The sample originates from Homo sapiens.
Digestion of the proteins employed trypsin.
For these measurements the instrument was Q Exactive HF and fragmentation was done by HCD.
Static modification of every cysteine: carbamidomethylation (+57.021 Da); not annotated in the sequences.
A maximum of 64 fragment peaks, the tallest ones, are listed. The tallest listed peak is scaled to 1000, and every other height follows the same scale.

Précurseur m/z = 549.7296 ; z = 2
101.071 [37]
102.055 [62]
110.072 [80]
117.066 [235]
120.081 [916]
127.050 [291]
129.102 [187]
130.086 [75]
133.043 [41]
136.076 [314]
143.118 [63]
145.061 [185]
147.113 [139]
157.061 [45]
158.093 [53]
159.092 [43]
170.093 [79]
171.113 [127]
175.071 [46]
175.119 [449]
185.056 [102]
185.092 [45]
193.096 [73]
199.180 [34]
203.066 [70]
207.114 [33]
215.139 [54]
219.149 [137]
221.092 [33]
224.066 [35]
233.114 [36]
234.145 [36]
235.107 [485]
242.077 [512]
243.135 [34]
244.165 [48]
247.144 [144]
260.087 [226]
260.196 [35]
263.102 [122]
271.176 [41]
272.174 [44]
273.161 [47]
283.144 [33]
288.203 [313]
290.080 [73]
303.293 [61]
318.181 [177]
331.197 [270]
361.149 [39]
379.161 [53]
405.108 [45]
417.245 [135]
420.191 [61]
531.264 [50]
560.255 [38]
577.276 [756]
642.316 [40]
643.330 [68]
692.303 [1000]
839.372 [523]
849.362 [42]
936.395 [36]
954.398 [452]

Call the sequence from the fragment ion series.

The neutral mass is 1097.445 Da for the 2+ precursor at m/z 549.7296.

Beginning at water plus a proton (19.018), read the y ions from the C-terminus:
y1 175.119: +156.101 = R
y2 288.203: +113.084 = L/I
y3 417.245: +129.042 = E
y4 577.276: +160.031 = C(+57.02)
y5 692.303: +115.027 = D
y6 839.372: +147.069 = F
y7 954.398: +115.026 = D
The last y ion falls 144.05 short of MH+, which corresponds to a gap consistent with G + S

b ions: N-terminus first, starting mass one proton (1.007):
b2 145.061: +144.054 = a gap consistent with G + S
b3 260.087: +115.026 = D

These steps get as far as <144.054>DFDCELR, leaving the gaps open. L stands for leucine or isoleucine, which have the same mass.

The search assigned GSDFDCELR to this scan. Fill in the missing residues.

GS accounts for the 144.054 gap (calc. 144.053).
The whole peptide comes to 1097.445 Da, against 1097.445 measured.

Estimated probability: 0.99
Assignments:
102.055,imm. E
117.066,a2
120.081,imm. F
127.050,b2-H2O
133.043,imm. C(cam)
145.061,b2
158.093,y1-NH3
175.071,internal SD-CO
175.119,y1
185.056,internal SD-H2O
203.066,internal SD
215.139,internal EL-CO
235.107,internal DF-CO
242.077,b3-H2O
243.135,internal EL
260.087,b3
263.102,internal DF
271.176,y2-NH3
288.203,y2
290.080,internal CE
405.108,internal DCE
417.245,y3
420.191,y6++
560.255,y4-NH3
577.276,y4
692.303,y5
839.372,y6
936.395,y7-H2O
954.398,y7